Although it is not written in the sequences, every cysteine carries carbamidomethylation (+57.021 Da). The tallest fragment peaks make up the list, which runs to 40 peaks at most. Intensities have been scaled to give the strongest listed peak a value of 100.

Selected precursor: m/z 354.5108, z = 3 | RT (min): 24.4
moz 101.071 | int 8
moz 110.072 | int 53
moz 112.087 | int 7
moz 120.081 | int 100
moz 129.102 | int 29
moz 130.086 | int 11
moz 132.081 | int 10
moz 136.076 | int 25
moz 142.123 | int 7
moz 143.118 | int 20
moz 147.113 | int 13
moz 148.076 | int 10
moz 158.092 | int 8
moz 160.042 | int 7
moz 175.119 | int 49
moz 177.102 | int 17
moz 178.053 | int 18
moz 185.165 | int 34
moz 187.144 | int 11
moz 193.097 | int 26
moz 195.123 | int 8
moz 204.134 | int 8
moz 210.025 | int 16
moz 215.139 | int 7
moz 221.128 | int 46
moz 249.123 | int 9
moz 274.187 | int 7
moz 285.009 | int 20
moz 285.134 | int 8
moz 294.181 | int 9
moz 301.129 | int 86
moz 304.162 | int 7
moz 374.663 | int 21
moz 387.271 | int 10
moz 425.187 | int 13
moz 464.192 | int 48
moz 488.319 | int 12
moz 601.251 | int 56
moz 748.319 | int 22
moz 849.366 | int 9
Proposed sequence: VLTFHCER (99%)
Mods: only the fixed ones
Chemical formula: C46H72N14O13S
Theoretical neutral mass: 1060.5124 Da
Share of listed intensity explained: 67%
Bond coverage: 6 of 7
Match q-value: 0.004
Neutral mass: 1060.511 Da
Identified fragments:
| m/z | ion |
|---|---|
| 110.072 | immonium H |
| 112.087 | immonium R-NH3 |
| 120.081 | immonium F |
| 158.092 | y(1)-NH3 |
| 175.119 | y(1) |
| 185.165 | a(2) |
| 187.144 | int(LT-CO) |
| 215.139 | int(LT) |
| 221.128 | int(TF-CO) |
| 249.123 | int(TF) |
| 285.134 | int(FH) |
| 301.129 | y(4)++ |
| 304.162 | y(2) |
| 374.663 | y(5)++ |
| 425.187 | y(6)++ |
| 464.192 | y(3) |
| 601.251 | y(4) |
| 748.319 | y(5) |
| 849.366 | y(6) |

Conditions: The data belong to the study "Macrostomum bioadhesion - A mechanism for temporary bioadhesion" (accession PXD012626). The analysed material came from Macrostomum lignano. Sample conditions: strain: DV1; material: adhesive footprints. Enzyme: trypsin. MS instrument: Q Exactive | fragmentation: HCD.